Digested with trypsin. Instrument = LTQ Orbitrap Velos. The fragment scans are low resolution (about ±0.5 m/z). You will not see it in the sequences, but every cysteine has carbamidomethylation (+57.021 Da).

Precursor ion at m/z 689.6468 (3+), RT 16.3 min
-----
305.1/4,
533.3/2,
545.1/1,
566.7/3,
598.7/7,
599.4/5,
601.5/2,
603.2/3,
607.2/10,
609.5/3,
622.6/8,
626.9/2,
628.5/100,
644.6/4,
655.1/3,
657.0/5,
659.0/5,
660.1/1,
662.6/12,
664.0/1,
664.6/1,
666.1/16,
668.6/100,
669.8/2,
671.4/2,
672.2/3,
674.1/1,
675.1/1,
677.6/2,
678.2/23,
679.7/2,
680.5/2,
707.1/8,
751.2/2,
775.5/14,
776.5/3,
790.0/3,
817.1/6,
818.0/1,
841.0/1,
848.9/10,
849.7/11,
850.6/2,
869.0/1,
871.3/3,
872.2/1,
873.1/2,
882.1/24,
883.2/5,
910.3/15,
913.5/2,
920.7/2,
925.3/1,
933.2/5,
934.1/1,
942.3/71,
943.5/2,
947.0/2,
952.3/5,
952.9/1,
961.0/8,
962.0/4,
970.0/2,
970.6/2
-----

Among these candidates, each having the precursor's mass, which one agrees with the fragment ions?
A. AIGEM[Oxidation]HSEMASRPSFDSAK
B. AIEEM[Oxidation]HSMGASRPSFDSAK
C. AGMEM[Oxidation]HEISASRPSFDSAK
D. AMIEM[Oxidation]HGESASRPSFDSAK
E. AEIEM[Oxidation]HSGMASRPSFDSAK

AIGEM[Oxidation]HSEMASRPSFDSAK, labeled A. The counts of b and y ions that match are 15 for A, 10 for B, 9 for C, 10 for D and 12 for E.

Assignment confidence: very strong, 98%
Fragment matches: y3 at 305.1, y17^3 at 628.5, b12^2 at 659.0, y18^3 at 666.1, y14^2 at 775.5, y15^2 at 848.9, b8 at 871.3, b8 M+1 at 872.2, b16^2 at 882.1, y16^2 at 913.5, y17^2 at 942.3, b18^2 at 961.0